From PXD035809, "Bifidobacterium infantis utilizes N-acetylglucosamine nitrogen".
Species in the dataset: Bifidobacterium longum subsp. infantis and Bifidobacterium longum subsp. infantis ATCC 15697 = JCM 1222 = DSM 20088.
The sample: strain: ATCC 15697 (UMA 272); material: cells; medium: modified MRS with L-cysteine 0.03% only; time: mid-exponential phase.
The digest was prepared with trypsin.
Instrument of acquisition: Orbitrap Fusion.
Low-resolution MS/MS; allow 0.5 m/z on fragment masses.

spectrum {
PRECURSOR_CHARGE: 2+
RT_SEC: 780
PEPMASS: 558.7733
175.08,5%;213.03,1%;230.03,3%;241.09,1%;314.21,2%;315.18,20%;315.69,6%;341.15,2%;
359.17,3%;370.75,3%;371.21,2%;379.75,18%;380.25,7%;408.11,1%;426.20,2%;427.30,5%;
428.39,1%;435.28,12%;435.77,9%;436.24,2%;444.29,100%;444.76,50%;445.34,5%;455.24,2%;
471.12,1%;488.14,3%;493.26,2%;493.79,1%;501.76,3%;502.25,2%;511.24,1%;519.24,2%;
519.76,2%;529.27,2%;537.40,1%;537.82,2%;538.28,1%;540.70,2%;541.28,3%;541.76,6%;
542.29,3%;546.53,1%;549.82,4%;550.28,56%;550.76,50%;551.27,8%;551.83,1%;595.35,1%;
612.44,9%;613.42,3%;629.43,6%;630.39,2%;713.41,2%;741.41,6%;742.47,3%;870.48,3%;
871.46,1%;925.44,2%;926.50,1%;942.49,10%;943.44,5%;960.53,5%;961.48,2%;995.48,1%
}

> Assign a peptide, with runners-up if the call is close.
1. NDEEGQLRR: 99%

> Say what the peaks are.
175.08 y1, 230.03 b2, 314.21 y2-NH3, 315.18 y5++, 359.17 b3, 379.75 y6++, 427.30 y3-NH3, 428.39 y3-NH3 isotope, 435.28 y7-H2O++, 444.29 y3, 488.14 b4, 501.76 y8++, 549.82 precursor-H2O++, 612.44 y5-NH3, 613.42 y5-NH3 isotope, 629.43 y5, 630.39 y5 isotope, 741.41 y6-NH3, 742.47 y6-NH3 isotope, 870.48 y7-NH3, 871.46 y7-NH3 isotope, 925.44 b8-NH3, 926.50 b8-NH3 isotope, 942.49 b8, 943.44 b8 isotope